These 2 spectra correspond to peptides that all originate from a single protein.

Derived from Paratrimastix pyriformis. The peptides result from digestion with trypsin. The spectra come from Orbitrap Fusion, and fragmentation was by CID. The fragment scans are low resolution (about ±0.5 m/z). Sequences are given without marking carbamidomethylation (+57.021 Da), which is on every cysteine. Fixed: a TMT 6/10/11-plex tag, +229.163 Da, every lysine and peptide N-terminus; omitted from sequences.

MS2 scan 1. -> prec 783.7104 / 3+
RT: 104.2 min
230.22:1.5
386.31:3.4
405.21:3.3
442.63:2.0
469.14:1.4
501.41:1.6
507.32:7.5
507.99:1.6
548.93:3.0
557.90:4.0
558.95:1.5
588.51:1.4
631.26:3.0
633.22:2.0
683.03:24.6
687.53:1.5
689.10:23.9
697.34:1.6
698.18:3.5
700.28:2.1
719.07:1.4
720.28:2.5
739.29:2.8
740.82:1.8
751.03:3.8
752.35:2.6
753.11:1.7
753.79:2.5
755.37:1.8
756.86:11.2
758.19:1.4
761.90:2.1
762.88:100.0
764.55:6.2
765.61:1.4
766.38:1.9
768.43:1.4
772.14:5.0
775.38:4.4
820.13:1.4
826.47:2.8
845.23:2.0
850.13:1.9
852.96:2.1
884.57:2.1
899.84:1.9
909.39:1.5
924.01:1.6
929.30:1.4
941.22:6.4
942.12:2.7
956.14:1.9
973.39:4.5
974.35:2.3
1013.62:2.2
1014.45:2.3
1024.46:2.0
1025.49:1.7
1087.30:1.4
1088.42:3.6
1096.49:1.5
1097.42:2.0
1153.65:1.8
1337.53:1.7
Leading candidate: RDQAAIETFDQFNDFM(+15.99)R
Match confidence: almost certain
Alternative assignments: none
Peak annotations:
507.32 → b7^2
548.93 → b8-H2O^2
557.90 → b8^2
631.26 → b9^2
689.10 → b10^2
698.18 → y5
700.28 → b4
826.47 → b12^2
845.23 → y6
884.57 → b6
941.22 → b14^2
973.39 → y7
974.35 → y7+i
1013.62 → b7
1014.45 → b15^2
1088.42 → y8

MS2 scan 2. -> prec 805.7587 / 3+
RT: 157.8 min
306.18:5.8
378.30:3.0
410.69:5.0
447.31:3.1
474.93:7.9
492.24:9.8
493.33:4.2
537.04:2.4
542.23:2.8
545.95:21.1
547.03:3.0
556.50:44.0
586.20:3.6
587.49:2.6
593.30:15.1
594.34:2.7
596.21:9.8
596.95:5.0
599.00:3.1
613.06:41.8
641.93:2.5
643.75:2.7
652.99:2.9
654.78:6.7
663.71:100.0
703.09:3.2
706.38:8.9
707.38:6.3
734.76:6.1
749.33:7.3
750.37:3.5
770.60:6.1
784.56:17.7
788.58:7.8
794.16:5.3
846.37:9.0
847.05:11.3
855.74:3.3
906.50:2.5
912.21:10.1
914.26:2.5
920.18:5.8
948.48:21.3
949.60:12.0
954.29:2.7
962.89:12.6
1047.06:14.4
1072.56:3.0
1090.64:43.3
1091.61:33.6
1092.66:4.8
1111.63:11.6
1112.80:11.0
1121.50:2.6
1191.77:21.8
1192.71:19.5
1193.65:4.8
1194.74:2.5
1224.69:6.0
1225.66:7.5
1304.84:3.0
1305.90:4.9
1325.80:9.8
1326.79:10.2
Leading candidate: NELYAQYITPSTVLTWMR
Match confidence: almost certain
Alternative assignments: none
Peak annotations:
306.18 → y2
492.24 → y3
493.33 → y3+i
545.95 → y9^2
556.50 → b7^2
593.30 → y4
594.34 → y4+i
596.21 → y10^2
613.06 → b8^2
652.99 → y11^2
663.71 → b9^2
706.38 → y5
749.33 → b4
750.37 → b4+i
906.50 → y7
912.21 → b14^2
948.48 → b6
949.60 → b6+i
962.89 → b15^2
1072.56 → y9-H2O
1090.64 → y9
1091.61 → y9+i
1111.63 → b7
1191.77 → y10
1192.71 → y10+i
1224.69 → b8
1304.84 → y11
1325.80 → b9
1326.79 → b9+i

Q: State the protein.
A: Phospholipase B-like (PAPYR_2975, A0ABQ8UNI6).

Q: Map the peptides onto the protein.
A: NELYAQYITPSTVLTWMR (298-315), RDQAAIETFDQFNDFMR (430-446).

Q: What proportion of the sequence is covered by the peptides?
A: Coverage: 35 of 619 residues, 6%.